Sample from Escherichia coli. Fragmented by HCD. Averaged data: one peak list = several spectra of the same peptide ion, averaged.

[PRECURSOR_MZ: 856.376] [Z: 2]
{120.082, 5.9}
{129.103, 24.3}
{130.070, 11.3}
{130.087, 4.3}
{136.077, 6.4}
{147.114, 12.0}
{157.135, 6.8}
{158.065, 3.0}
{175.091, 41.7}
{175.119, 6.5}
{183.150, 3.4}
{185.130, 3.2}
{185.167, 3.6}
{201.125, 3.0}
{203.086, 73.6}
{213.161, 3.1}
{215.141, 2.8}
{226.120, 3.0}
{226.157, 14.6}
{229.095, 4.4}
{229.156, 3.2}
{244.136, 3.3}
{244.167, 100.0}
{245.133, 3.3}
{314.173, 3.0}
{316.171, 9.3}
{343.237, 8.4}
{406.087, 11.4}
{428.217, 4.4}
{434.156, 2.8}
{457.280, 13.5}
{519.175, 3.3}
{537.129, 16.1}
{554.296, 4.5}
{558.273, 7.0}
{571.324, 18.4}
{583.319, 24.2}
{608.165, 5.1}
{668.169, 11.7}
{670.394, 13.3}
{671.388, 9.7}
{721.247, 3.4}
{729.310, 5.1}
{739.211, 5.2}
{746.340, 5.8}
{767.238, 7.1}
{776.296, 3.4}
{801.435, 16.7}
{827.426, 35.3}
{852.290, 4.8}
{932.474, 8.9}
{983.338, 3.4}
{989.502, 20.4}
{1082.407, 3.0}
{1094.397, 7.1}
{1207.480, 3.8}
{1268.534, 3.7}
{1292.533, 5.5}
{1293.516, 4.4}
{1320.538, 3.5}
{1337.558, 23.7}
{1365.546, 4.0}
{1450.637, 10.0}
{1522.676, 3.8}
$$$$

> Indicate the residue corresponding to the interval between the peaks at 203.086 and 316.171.
The step is 113.085; leucine or isoleucine (L/I) has residue mass 113.084 and matches it.

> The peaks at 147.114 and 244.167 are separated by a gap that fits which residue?
The gap is 97.053, which matches proline (P), residue mass 97.053.

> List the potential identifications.
#1 MAIC[Carbamidomethyl]GSCGMMVNNVPK - confident, 99%

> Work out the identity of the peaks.
129.103 -> y1-H2O | 130.087 -> y1-NH3 | 147.114 -> y1 | 157.135 -> internal AI-CO | 175.091 -> a2 | 185.130 -> internal AI | 203.086 -> b2 | 226.157 -> y2-H2O | 229.095 -> internal NN | 244.167 -> y2 | 316.171 -> b3 | 343.237 -> y3 | 457.280 -> y4 | 554.296 -> y5-NH3 | 571.324 -> y5 | 670.394 -> y6 | 671.388 -> y6 M+1 | 746.340 -> y14-H2O++ | 801.435 -> y7 | 932.474 -> y8 | 989.502 -> y9

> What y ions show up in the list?
y1, y2, y3, y4, y5, y6, y7, y8 and y9.